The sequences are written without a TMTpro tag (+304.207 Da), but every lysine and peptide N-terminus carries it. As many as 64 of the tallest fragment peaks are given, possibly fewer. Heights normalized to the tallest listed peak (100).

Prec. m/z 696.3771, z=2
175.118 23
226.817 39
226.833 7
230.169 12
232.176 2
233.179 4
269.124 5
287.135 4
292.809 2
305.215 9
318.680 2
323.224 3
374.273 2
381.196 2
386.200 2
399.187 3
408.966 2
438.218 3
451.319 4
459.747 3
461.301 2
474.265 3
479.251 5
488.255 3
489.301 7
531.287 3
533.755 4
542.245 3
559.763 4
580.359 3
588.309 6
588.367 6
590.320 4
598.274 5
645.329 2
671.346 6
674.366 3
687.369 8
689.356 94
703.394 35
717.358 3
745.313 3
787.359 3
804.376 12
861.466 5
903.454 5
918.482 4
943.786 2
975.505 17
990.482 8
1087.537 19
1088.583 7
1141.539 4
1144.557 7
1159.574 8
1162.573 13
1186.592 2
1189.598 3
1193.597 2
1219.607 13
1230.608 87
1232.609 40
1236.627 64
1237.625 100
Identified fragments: y(7) at 689.356, b(4) at 703.394, y(1) at 175.118, b(8) at 975.505, y(8) at 804.376, intact tag at 305.215, y(10) at 990.482, p-H2O^2 at 687.369, b(2) at 489.301, b(9) at 1088.583, y(6) at 588.309, b(3) at 588.367, y(7)-H2O at 671.346, y(9) at 903.454, b(6) at 861.466, y(2)-NH3 at 287.135, b(7) at 918.482, y(5) at 531.287, y(4) at 474.265, y(8)-NH3 at 787.359, a(2) at 461.301, a(1) at 374.273
Interpretation: PSVDTGGGLER - almost certain
Modifications: only the fixed ones
Formula: C52[13C]7H99N15[15N]2O21
Theoretical neutral mass: 1390.7377 Da
Matched intensity: 35%
Bond coverage: 10 of 10

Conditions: The proteins had been digested by trypsin. Tandem mass spectra were obtained on Orbitrap Fusion Lumos.